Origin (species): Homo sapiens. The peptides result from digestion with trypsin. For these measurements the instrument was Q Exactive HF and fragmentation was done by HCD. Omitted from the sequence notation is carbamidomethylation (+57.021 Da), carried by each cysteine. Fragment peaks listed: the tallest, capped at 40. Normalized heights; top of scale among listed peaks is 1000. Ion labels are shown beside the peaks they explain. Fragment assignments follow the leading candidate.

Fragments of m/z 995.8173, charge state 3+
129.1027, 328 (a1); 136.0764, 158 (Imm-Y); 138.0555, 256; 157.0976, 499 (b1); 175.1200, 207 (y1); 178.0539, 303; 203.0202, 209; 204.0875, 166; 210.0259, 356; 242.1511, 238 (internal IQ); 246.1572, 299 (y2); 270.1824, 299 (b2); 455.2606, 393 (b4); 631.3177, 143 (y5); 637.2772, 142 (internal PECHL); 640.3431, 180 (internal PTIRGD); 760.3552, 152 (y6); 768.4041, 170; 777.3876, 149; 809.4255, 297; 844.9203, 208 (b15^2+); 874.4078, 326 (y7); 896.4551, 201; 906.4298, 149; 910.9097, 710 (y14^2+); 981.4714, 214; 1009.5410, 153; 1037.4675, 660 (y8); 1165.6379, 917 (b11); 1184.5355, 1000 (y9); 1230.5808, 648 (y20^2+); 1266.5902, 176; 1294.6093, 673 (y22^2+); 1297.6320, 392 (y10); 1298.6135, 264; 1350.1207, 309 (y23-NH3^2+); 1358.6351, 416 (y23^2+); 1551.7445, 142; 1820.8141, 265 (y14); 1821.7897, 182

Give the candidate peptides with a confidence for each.
[+43.0058]-LIQGAPTIRGDPECHLFYNEQQEAR
Estimated probability: 90%

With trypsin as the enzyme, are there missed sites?
1 missed, following R9.

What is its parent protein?
Insulin-like growth factor-binding protein 2 (IGFBP2, P18065), residues 293 to 317.

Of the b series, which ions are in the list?
b1, b2, b4, b11 and b15.

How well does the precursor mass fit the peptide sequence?
Referenced to the computed m/z of 995.8139, the error is +3.4 ppm.